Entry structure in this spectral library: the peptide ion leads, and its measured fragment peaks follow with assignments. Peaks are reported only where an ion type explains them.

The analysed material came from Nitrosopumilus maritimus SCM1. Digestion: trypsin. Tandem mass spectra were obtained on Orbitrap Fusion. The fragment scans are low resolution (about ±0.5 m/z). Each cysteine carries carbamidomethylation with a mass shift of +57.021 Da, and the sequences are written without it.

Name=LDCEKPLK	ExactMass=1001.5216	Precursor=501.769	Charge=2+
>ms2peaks
picco 129.2: 687 [y1-H2O+]
picco 147.1: 573 [y1+]
picco 201.2: 492 [a2+]
picco 229.1: 441 [b2+]
picco 260.2: 125 [y2+]
picco 339.3: 111 [y3-H2O+]
picco 357.3: 680 [y3+]
picco 358.2: 135 [y3+ isotope]
picco 387.8: 615 [y6++]
picco 389.2: 148 [b3+]
picco 445.2: 808 [y7++]
picco 468.3: 115 [y4-NH3+]
picco 485.4: 349 [y4+]
picco 486.3: 120 [y4+ isotope]
picco 492.8: 275 [p-H2O++]
picco 614.4: 263 [y5+]
picco 615.4: 105 [y5+ isotope]
picco 628.3: 216 [b5-H2O+]
picco 743.3: 302 [b6+]
picco 774.4: 900 [y6+]
picco 775.4: 477 [y6+ isotope]
picco 856.4: 126 [b7+]
picco 889.5: 999 [y7+]
picco 890.5: 573 [y7+ isotope]
Probability correct: 0.99